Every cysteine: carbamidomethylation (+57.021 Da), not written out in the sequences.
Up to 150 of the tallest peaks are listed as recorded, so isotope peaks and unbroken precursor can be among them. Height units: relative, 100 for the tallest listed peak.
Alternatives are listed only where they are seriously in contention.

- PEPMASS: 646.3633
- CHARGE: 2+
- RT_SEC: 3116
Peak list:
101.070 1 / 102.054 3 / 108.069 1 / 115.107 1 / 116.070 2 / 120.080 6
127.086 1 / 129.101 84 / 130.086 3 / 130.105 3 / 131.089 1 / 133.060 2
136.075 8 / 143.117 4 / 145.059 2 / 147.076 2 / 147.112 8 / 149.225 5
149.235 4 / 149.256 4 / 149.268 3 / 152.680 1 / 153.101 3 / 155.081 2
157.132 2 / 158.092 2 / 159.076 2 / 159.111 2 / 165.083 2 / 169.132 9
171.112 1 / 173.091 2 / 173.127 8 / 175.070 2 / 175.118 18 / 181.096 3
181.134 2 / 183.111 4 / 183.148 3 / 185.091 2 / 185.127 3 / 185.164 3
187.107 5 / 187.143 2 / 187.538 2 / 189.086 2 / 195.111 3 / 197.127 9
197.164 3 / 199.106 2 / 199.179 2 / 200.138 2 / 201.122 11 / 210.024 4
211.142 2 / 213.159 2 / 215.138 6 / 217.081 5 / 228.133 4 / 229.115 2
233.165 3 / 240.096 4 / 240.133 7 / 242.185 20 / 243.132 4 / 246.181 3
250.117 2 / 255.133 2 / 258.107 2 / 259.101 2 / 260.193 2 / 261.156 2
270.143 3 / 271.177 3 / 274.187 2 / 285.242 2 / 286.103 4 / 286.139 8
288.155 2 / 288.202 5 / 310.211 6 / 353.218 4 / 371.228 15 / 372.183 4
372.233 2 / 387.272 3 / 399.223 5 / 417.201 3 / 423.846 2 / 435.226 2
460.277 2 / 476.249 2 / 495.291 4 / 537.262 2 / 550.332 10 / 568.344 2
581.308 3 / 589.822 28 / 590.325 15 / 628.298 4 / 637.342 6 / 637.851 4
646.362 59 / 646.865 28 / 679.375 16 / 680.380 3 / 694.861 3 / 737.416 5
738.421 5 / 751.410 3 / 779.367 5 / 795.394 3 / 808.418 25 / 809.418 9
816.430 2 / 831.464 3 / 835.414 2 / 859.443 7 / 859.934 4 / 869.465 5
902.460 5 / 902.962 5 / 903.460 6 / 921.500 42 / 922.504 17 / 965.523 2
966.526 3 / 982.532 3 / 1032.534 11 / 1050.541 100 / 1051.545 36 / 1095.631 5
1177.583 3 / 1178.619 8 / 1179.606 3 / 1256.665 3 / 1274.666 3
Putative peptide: IKELEEYVLR
Certainty: 0.99
Also possible: none
Chemical formula: C59H98N14O18
Mass error: -4.9 ppm
Matched intensity: 53%
Bond coverage: 9 of 9
Protein: Type 2 DNA topoisomerase 6 subunit B (top6B, A0A2L1C7T4)
Residues: 281-290
Taxon: Methanococcus maripaludis
Residues the ladder does not order: none
Peaks accounted for: 175.118 = y1, 288.202 = y2, 387.272 = y3, 550.332 = y4, 679.375 = y5, 808.418 = y6, 921.500 = y7, 1050.541 = y8, 589.822 = y9(2+), 242.185 = b2, 371.228 = b3, 158.092 = y1-NH3, 271.177 = y2-NH3, 1032.534 = y8-H2O, 581.308 = y9-NH3(2+), 353.218 = b3-H2O, 637.851 = precursor-NH3(2+), 646.362 = precursor(2+), 185.164 = int(VL-CO), 213.159 = int(VL), 215.138 = int(EL-CO), 243.132 = int(EL), 102.054 = immonium E, 136.075 = immonium Y, 372.233 = b3 isotope, 590.325 = y9(2+) isotope, 646.865 = precursor(2+) isotope, 680.380 = y5 isotope, 809.418 = y6 isotope, 922.504 = y7 isotope, 1051.545 = y8 isotope

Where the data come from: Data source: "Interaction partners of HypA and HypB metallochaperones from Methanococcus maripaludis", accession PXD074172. Sample organism: Methanococcus maripaludis. Strep-tagged bait proteins purified on Strep-Tactin resin; bait-containing fractions combined and processed (some as gel bands); LC-MS/MS on Orbitrap Fusion Lumos. Experimental condition: material: Strep-Tactin affinity-purified protein complexes. Proteolysis was carried out with trypsin. The mass spectrometer was Orbitrap Fusion Lumos.